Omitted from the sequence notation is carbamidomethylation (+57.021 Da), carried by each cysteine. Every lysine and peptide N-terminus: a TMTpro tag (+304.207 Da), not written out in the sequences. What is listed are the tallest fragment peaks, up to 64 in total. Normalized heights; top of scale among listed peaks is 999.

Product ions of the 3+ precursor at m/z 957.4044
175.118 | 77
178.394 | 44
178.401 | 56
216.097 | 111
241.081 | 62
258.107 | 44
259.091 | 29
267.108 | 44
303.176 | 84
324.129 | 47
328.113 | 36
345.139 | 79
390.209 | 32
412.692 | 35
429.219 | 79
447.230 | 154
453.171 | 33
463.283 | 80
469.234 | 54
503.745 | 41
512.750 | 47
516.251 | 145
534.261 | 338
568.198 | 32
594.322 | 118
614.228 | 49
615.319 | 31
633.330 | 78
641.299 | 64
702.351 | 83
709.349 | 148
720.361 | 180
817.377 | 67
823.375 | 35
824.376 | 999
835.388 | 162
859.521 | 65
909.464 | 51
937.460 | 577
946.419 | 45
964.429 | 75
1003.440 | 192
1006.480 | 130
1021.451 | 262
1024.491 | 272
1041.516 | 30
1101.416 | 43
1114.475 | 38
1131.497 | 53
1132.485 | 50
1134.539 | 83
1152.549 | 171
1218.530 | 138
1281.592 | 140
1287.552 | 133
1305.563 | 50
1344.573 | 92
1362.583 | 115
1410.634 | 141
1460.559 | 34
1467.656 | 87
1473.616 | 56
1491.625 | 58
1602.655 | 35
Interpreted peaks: 175.118 -> y1 | 216.097 -> int. SQ | 241.081 -> int. EE-H2O | 258.107 -> int. QE | 259.091 -> int. EE | 303.176 -> y2 | 345.139 -> int. SQE | 390.209 -> y3 | 429.219 -> y4-H2O | 447.230 -> y4 | 463.283 -> b2 | 516.251 -> y5-H2O | 534.261 -> y5 | 594.322 -> b3 | 615.319 -> y6-H2O | 633.330 -> y6 | 702.351 -> y7-H2O | 709.349 -> b4 | 720.361 -> y7 | 817.377 -> y8-H2O | 824.376 -> b5 | 835.388 -> y8 | 909.464 -> a6 | 937.460 -> b6 | 946.419 -> y9-H2O | 964.429 -> y9 | 1003.440 -> y10-H2O | 1006.480 -> b7-H2O | 1021.451 -> y10 | 1024.491 -> b7 | 1131.497 -> y11-H2O | 1132.485 -> y11-NH3 | 1134.539 -> b8-H2O | 1152.549 -> b8 | 1218.530 -> y12-H3PO4 | 1281.592 -> b9 | 1305.563 -> y13-H3PO4 | 1362.583 -> y14-H3PO4 | 1410.634 -> b10 | 1460.559 -> y14 | 1467.656 -> b11 | 1491.625 -> y15-H3PO4
Candidate peptides:
* GTMDDISQEEGSS(+79.97)QGEDSVSGSQR: 90%
* GTMDDISQEEGS(+79.97)SQGEDSVSGSQR: 5%
The doubt is over which residue is modified.
Elemental formula: C102[13C]7H178N31[15N]2O53PS
Share of listed intensity explained: 84%
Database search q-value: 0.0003
Protein: Structural maintenance of chromosomes protein 1A (SMC1A, Q14683)
Residues: 945-968
Precursor neutral mass: 2869.191 Da
Residues the ladder does not order: G1-T2, S12-Q14

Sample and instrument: Organism of origin: Homo sapiens. Experimental condition: extract: phosphopeptide enrichment (Fe-NTA). Peptides were produced with trypsin as the protease. Peptides were fragmented with HCD and the spectra were recorded on Orbitrap Fusion Lumos.